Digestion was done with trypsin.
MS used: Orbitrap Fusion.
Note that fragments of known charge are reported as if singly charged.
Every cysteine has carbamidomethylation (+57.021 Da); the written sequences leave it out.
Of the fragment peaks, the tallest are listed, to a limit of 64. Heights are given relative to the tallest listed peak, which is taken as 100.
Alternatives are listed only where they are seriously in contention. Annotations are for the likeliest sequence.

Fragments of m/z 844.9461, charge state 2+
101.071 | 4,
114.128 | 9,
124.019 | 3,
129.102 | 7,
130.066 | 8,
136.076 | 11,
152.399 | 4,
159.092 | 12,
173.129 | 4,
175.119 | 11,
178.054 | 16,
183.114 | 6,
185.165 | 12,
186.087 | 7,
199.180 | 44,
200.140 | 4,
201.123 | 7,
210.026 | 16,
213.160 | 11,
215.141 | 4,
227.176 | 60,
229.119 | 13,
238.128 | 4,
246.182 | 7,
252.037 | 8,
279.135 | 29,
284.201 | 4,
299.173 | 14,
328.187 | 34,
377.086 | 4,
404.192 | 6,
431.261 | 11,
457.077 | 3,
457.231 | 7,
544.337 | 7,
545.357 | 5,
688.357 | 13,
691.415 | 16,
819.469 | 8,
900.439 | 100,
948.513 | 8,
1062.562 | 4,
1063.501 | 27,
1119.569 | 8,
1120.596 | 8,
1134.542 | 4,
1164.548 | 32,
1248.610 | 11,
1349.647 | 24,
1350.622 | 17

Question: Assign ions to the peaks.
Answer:
mz,ion
175.119,y1
688.357,y6
900.439,y8
1063.501,y9
1164.548,y10
1349.647,y12
227.176,b2
199.180,a2
186.087,internal GQ
101.071,immonium Q
136.076,immonium Y

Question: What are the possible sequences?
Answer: LLIGQTYPDAEELAR
Assignment confidence: firm, 99%

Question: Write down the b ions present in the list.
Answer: b2.

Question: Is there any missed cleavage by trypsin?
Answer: Missed cleavages: none.

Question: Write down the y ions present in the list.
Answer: y1, y6, y8, y9, y10 and y12.